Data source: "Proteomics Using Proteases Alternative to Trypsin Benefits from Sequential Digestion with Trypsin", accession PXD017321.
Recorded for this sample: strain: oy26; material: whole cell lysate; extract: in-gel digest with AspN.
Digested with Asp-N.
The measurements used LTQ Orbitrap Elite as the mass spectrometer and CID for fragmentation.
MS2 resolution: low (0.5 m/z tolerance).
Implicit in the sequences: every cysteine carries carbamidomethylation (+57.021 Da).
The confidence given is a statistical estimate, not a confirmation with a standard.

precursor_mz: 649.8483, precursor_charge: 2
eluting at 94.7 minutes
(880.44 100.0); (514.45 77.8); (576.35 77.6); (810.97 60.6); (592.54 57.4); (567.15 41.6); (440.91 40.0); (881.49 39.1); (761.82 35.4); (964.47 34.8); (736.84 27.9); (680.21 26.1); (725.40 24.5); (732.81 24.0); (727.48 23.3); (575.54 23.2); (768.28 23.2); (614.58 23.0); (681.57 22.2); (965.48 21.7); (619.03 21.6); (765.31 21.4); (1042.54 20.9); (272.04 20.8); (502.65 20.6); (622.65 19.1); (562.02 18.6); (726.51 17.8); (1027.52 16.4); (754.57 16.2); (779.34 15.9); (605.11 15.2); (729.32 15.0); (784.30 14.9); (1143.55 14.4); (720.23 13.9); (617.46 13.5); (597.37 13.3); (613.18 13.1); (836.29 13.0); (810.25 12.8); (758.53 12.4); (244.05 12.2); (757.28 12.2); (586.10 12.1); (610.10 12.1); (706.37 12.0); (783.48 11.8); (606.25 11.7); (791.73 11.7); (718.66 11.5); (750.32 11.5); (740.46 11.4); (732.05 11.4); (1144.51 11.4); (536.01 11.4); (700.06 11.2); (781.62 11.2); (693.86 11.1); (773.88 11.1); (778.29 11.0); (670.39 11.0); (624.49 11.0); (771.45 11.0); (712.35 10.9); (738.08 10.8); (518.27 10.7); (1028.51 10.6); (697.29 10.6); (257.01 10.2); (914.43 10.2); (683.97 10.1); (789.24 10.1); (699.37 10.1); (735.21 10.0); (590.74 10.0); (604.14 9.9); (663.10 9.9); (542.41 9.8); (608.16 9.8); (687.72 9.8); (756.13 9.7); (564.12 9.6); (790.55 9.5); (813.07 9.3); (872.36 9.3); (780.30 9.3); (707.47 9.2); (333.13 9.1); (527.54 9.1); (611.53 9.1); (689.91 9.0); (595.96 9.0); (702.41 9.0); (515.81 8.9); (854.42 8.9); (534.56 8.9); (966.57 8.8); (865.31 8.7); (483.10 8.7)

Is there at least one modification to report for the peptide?
No, none.

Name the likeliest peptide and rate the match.
DGVFPWKLVTH
Assignment confidence: secure, 99%

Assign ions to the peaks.
257.01 -> y2, 597.37 -> y5, 783.48 -> y6, 880.44 -> y7, 440.91 -> y7^2, 1027.52 -> y8, 514.45 -> y8^2, 592.54 -> y10^2, 272.04 -> b3, 702.41 -> b6, 1042.54 -> b9, 1143.55 -> b10, 244.05 -> a3, 881.49 -> y7+i, 1028.51 -> y8+i, 1144.51 -> b10+i

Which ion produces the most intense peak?
The ion at m/z 880.44 is y7, corresponding to the last 7 residues (PWKLVTH), charge 1+.

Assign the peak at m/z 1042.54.
Peak m/z 1042.54 -> b9: the first 9 residues (DGVFPWKLV), charge 1+.

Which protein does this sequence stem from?
Vigilin 1 (vgl1, O59810), residues 1173 to 1183.

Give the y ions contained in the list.
y2, y5, y6, y7, y8 and y10.